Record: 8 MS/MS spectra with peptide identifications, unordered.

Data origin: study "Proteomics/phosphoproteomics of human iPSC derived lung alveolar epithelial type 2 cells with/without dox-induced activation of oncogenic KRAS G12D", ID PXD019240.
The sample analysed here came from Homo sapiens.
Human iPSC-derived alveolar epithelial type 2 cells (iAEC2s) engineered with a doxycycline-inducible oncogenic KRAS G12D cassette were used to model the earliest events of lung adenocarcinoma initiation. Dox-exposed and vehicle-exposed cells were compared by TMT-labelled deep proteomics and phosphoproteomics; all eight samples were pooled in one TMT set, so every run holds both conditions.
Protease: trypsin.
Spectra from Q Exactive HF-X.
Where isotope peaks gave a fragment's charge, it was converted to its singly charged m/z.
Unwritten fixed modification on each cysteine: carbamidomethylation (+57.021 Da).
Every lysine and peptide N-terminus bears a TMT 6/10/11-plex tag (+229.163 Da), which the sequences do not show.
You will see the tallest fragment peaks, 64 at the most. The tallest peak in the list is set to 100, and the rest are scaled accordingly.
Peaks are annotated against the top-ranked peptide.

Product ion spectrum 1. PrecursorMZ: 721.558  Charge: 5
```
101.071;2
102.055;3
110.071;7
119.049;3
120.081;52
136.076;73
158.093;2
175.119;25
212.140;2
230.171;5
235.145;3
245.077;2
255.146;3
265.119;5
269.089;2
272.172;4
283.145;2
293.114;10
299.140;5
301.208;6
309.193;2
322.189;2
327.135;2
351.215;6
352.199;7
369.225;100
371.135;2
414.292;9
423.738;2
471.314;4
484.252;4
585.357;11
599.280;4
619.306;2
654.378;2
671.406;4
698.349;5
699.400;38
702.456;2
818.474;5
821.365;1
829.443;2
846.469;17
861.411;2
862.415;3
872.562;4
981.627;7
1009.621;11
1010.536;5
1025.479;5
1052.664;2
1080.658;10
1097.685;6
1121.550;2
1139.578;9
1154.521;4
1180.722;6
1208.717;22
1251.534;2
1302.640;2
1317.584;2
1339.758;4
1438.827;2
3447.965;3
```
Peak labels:
* 101.071 = Imm-Q
* 102.055 = Imm-E
* 110.071 = Imm-H
* 120.081 = Imm-F
* 158.093 = y1-NH3
* 175.119 = y1
* 230.171 = whole tag
* 619.306 = y5
* 702.456 = b2
* 821.365 = y7
* 872.562 = b4
* 981.627 = a5
* 1009.621 = b5
* 1052.664 = a6
* 1080.658 = b6
* 1180.722 = a7
* 1208.717 = b7
* 1251.534 = y11
* 1339.758 = b8
* 1438.827 = b9
Suggested sequence: KDLGHAQMVVDELFSSHSDLDSDSELDR (90%)
Modified residues: only the fixed ones
Calculated mass: 3602.7565 Da
Bonds covered: 11 of 27
Protein match: Nuclear pore complex protein Nup133 (NUP133, Q8WUM0)
Position in protein: 532-559
Stretches of unproven order: K1-D2, L3-G4, V10-H17, S18-D21, S22-D23, S24-D27

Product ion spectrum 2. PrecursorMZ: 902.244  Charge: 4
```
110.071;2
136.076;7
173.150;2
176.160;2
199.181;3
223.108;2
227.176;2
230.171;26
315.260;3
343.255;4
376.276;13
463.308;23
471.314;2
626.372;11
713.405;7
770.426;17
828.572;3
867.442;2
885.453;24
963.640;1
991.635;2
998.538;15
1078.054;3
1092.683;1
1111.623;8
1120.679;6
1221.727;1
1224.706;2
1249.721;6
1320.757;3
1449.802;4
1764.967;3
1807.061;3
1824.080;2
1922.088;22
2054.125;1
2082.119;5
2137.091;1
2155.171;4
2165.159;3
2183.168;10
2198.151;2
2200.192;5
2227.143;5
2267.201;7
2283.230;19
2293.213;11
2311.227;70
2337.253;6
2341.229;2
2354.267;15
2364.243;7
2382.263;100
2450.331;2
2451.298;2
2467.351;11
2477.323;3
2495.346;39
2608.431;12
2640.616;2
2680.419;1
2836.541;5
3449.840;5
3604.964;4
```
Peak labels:
* 136.076 = Imm-Y
* 199.181 = internal IL-CO
* 227.176 = internal IL
* 230.171 = whole tag
* 315.260 = a1
* 343.255 = b1
* 376.276 = y1
* 463.308 = y2
* 471.314 = b2
* 626.372 = y3
* 713.405 = y4
* 770.426 = y5
* 828.572 = b3
* 867.442 = y6-H2O
* 885.453 = y6
* 963.640 = a4
* 991.635 = b4
* 998.538 = y7
* 1092.683 = a5
* 1111.623 = y8
* 1120.679 = b5
* 1221.727 = a6
* 1224.706 = y9
* 1249.721 = b6
* 1320.757 = b7
* 1449.802 = b8
* 1807.061 = b9
* 1922.088 = b10
* 2054.125 = a11
* 2082.119 = b11
* 2155.171 = a12
* 2165.159 = b12-H2O
* 2183.168 = b12
* 2283.230 = a13
* 2293.213 = b13-H2O
* 2311.227 = b13
* 2354.267 = a14
* 2364.243 = b14-H2O
* 2382.263 = b14
* 2467.351 = a15
* 2477.323 = b15-H2O
* 2495.346 = b15
* 2608.431 = b16
* 2836.541 = b18
Suggested sequence: IQKYEEAEKDCTQAILLDGSYSK (99%)
Modified residues: only the fixed ones
Calculated mass: 3604.9470 Da
Bonds covered: 22 of 22
Protein match: RNA polymerase II-associated protein 3 (RPAP3, Q9H6T3)
Position in protein: 329-351
Stretches of unproven order: none

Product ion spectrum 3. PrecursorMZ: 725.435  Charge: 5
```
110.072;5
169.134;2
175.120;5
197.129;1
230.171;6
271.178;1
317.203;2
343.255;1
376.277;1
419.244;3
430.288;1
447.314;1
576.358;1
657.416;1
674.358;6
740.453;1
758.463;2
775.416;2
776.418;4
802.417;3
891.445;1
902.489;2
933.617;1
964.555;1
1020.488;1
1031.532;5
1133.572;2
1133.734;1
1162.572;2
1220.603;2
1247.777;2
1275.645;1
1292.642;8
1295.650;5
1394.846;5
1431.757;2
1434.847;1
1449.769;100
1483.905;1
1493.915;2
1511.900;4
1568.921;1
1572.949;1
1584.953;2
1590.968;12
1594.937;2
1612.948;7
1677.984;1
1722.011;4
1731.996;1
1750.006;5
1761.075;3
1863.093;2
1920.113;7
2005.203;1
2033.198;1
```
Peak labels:
* 110.072 = Imm-H
* 230.171 = whole tag
* 343.255 = b1
* 376.277 = y1
* 430.288 = y2-NH3
* 447.314 = y2
* 576.358 = y3
* 657.416 = b5
* 740.453 = b6-H2O
* 758.463 = b6
* 933.617 = y4
* 1133.734 = y6
* 1247.777 = y7
* 1394.846 = y8
* 1483.905 = a12
* 1493.915 = y9
* 1511.900 = b12
* 1572.949 = y10-H2O
* 1584.953 = a13
* 1590.968 = y10
* 1594.937 = b13-H2O
* 1612.948 = b13
* 1722.011 = a14
* 1731.996 = b14-H2O
* 1750.006 = b14
* 1761.075 = y12
* 1863.093 = b15
* 1920.113 = b16
* 2005.203 = a17
* 2033.198 = b17
Suggested sequence: LVGGTTPGKGGQTHLGLPVFNTVKEAK (99%)
Modified residues: only the fixed ones
Calculated mass: 3622.1382 Da
Bonds covered: 17 of 26
Protein match: Succinate--CoA ligase [ADP/GDP-forming] subunit alpha, mitochondrial (SUCLG1, P53597)
Position in protein: 82-108
Stretches of unproven order: V2-T5, P7-Q12, T22-V23

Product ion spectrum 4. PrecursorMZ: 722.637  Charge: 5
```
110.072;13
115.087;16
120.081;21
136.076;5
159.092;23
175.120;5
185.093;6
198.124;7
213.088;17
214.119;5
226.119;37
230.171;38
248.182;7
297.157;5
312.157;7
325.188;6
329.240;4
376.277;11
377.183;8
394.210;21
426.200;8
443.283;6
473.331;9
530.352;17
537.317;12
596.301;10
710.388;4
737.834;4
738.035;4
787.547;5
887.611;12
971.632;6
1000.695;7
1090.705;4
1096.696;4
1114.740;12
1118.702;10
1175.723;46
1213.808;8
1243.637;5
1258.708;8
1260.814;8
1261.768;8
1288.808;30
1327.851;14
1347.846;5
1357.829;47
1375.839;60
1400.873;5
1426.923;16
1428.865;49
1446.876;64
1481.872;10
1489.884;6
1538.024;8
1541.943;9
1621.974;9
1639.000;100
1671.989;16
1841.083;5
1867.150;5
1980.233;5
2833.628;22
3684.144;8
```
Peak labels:
* 120.081 = Imm-F
* 185.093 = internal PS
* 198.124 = internal PQ-CO
* 213.088 = internal PD
* 214.119 = internal VN
* 226.119 = internal PQ
* 230.171 = whole tag
* 297.157 = internal APQ
* 312.157 = internal PDV
* 325.188 = internal PQV
* 329.240 = b1
* 376.277 = y1
* 426.200 = internal PDVN
* 473.331 = y2
* 530.352 = y3
* 787.547 = b3
* 887.611 = y4
* 971.632 = b5
* 1000.695 = y5
* 1090.705 = a6
* 1114.740 = y6
* 1118.702 = b6
* 1175.723 = b7
* 1213.808 = y7
* 1260.814 = a8
* 1288.808 = b8
* 1327.851 = y8
* 1347.846 = a9
* 1357.829 = b9-H2O
* 1375.839 = b9
* 1426.923 = y9
* 1428.865 = b10-H2O
* 1446.876 = b10
* 1541.943 = y10
* 1621.974 = y11-NH3
* 1639.000 = y11
* 1671.989 = b12
Suggested sequence: VKTPSFGISAPQVSIPDVNVNLKGPK (99%)
Modified residues: only the fixed ones
Calculated mass: 3608.1477 Da
Bonds covered: 20 of 25
Protein match: Neuroblast differentiation-associated protein AHNAK (AHNAK, Q09666)
Position in protein: 5182-5207
Stretches of unproven order: K2-T3, P4-S5, P11-Q12, V13-I15

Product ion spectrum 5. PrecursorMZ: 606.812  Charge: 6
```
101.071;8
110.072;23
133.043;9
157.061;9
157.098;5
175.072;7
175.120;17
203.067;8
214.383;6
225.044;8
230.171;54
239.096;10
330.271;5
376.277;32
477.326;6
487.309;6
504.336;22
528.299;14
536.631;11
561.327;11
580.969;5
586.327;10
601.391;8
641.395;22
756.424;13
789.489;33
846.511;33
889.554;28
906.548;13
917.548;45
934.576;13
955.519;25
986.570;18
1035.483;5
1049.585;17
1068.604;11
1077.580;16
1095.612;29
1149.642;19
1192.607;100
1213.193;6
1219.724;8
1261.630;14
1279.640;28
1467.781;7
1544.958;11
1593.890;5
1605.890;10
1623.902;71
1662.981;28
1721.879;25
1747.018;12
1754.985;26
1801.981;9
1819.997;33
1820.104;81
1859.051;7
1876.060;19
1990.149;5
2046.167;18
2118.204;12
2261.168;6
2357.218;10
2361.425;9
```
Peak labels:
* 101.071 = Imm-Q
* 110.072 = Imm-H
* 133.043 = Imm-C(cam)
* 230.171 = whole tag
* 376.277 = y1
* 487.309 = y2-NH3
* 504.336 = y2
* 641.395 = y3
* 756.424 = y4
* 789.489 = b3
* 846.511 = b4
* 889.554 = a5
* 917.548 = b5
* 955.519 = y6
* 1049.585 = a6
* 1068.604 = y7
* 1077.580 = b6
* 1192.607 = b7
* 1261.630 = b8-H2O
* 1279.640 = b8
* 2357.218 = y17
Suggested sequence: KSDGACDSPSSDKENSSQIAQDHQK (99%)
Modified residues: only the fixed ones
Calculated mass: 3634.8305 Da
Bonds covered: 12 of 24
Protein match: Tyrosine-protein kinase BAZ1B (BAZ1B, Q9UIG0)
Position in protein: 151-175
Stretches of unproven order: K1-D3, P9-Q18, A20-Q21

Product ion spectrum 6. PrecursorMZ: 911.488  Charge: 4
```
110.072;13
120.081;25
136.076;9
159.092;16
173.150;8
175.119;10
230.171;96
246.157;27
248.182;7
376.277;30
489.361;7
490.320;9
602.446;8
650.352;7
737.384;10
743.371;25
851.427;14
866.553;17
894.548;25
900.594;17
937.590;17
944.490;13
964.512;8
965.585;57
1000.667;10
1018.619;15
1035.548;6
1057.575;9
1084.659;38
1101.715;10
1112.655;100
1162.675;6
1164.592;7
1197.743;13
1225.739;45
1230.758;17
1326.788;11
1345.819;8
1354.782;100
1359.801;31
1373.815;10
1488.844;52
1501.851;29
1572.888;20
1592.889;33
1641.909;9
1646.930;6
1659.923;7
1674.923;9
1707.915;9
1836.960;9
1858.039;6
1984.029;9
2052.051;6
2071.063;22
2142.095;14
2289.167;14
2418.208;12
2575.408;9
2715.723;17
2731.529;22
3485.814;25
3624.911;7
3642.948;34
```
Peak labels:
* 120.081 = Imm-F
* 136.076 = Imm-Y
* 230.171 = whole tag
* 376.277 = y1
* 490.320 = y2
* 650.352 = y3
* 737.384 = y4
* 851.427 = y5
* 866.553 = a4
* 894.548 = b4
* 937.590 = a5
* 964.512 = y6
* 965.585 = b5
* 1035.548 = y7
* 1084.659 = a6
* 1112.655 = b6
* 1164.592 = y8
* 1197.743 = a7
* 1225.739 = b7
* 1326.788 = a8
* 1354.782 = b8
* 1501.851 = b9
* 1572.888 = b10
* 1592.889 = y10
* 1641.909 = b11-H2O
* 1659.923 = b11
* 1707.915 = y11
* 1836.960 = y12
* 1984.029 = y13
* 2071.063 = y14
* 2142.095 = y15
* 2289.167 = y16
* 2418.208 = y17
* 3642.948 = precursor
Suggested sequence: SKGYAFIEFASFEDAKEALNSCNK (99%)
Modified residues: only the fixed ones
Calculated mass: 3641.9211 Da
Bonds covered: 19 of 23
Protein match: Nucleolin (NCL, P19338)
Position in protein: 522-545
Stretches of unproven order: S1-Y4, A15-K16

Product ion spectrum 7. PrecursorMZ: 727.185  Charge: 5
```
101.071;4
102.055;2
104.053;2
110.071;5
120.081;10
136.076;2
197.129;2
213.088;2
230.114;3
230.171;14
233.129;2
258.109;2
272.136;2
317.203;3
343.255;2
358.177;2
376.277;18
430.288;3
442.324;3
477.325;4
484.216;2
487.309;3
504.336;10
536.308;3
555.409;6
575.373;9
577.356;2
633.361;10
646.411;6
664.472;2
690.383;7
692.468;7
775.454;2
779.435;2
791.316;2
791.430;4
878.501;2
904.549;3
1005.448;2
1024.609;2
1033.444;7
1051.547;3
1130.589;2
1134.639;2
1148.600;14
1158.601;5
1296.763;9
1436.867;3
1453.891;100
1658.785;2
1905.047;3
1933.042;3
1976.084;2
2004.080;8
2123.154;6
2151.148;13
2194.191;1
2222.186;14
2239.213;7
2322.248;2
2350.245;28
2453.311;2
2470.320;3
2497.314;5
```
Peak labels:
* 101.071 = Imm-Q
* 102.055 = Imm-E
* 104.053 = Imm-M
* 110.071 = Imm-H
* 120.081 = Imm-F
* 230.171 = whole tag
* 343.255 = b1
* 376.277 = y1
* 442.324 = b2
* 487.309 = y2-NH3
* 504.336 = y2
* 555.409 = b3
* 575.373 = y3
* 646.411 = y4
* 664.472 = a4
* 692.468 = b4
* 775.454 = y5
* 878.501 = b12-NH3++
* 904.549 = b6
* 1134.639 = b8
* 1905.047 = a13
* 1933.042 = b13
* 1976.084 = a14
* 2004.080 = b14
* 2123.154 = a15
* 2151.148 = b15
* 2194.191 = a16
* 2222.186 = b16
* 2322.248 = a17
* 2350.245 = b17
* 2497.314 = b18
Suggested sequence: IVLHPDTEHSKGCAFAQFMTQEAAQK (99%)
Modified residues: only the fixed ones
Calculated mass: 3630.8895 Da
Bonds covered: 17 of 25
Protein match: RNA-binding protein 28 (RBM28, Q9NW13)
Position in protein: 366-391
Stretches of unproven order: P5-D6, T7-E8, H9-C13, M19-Q21

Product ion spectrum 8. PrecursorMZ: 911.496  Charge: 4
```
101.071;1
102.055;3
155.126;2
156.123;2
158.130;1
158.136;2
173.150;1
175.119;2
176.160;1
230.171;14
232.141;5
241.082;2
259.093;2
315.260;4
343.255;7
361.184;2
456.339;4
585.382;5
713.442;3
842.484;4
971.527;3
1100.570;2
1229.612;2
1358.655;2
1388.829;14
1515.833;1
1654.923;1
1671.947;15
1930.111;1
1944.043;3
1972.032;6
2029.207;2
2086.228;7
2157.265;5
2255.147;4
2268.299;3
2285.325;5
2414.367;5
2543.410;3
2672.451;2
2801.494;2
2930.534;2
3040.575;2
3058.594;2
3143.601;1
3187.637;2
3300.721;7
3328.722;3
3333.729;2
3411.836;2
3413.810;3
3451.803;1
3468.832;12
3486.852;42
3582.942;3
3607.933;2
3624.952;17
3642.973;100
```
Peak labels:
* 101.071 = Imm-Q
* 102.055 = Imm-E
* 175.119 = y1
* 230.171 = whole tag
* 232.141 = y2
* 241.082 = internal EE-H2O
* 259.093 = internal EE
* 315.260 = a1
* 343.255 = b1
* 361.184 = y3
* 456.339 = b2
* 585.382 = b3
* 713.442 = b4
* 842.484 = b5
* 971.527 = b6
* 1100.570 = b7
* 1229.612 = b8
* 1358.655 = b9
* 1388.829 = y8
* 1654.923 = y11-NH3
* 1671.947 = y11
* 1944.043 = a13
* 1972.032 = b13
* 2029.207 = y12
* 2086.228 = y13
* 2157.265 = y14
* 2255.147 = b16
* 2268.299 = y15-NH3
* 2285.325 = y15
* 2414.367 = y16
* 2543.410 = y17
* 2672.451 = y18
* 2801.494 = y19
* 2930.534 = y20
* 3040.575 = y21-H2O
* 3058.594 = y21
* 3187.637 = y22
* 3300.721 = y23
* 3411.836 = b22
* 3451.803 = b23-NH3
* 3468.832 = b23
* 3642.973 = precursor
Suggested sequence: ILEQEEEEEQAGKPGEPSKKEEGR (99%)
Modified residues: only the fixed ones
Calculated mass: 3641.9560 Da
Bonds covered: 17 of 23
Protein match: Serrate RNA effector molecule homolog (SRRT, Q9BXP5)
Position in protein: 267-290
Stretches of unproven order: P14-E16, P17-E21